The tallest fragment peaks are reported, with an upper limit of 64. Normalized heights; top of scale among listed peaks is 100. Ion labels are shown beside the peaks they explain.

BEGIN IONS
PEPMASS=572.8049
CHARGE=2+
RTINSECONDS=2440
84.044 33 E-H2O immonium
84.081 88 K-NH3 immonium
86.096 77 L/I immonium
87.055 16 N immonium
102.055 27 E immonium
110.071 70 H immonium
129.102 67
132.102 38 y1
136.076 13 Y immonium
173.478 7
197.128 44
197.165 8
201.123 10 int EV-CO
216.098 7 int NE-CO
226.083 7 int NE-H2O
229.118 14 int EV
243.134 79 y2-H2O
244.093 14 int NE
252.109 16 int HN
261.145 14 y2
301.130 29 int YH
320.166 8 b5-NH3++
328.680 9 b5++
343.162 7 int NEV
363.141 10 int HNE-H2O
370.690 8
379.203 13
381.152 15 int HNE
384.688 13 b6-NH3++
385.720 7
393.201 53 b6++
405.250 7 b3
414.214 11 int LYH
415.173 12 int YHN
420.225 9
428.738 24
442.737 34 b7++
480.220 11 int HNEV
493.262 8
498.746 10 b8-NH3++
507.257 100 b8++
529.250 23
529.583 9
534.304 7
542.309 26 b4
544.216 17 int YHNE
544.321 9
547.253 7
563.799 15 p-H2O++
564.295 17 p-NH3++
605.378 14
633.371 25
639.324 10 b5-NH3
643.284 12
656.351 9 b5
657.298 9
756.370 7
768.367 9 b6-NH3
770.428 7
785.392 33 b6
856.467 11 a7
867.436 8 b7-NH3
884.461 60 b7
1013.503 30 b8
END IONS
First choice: KLYHNEVEI
Assignment confidence: 0.99
Modified residues: none; Share of listed intensity explained: 77%; Bond coverage: 6 of 8; Taxon: Homo sapiens; Residues whose order the peaks leave open: K1-Y3

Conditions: Derived from Homo sapiens. Recorded for this sample: run type: fraction series; strain: SK-N-MC expressing HLA-A*02:01; material: cells; health: Ewing sarcoma; treatment: interferon gamma; dose: 100 IU/mL; time: 24 h; extract: HLA class I peptides (bb7.2 immunoprecipitation); fraction: 7. Peptides analyzed as is, no protease digest. Acquisition: HCD on Orbitrap Fusion.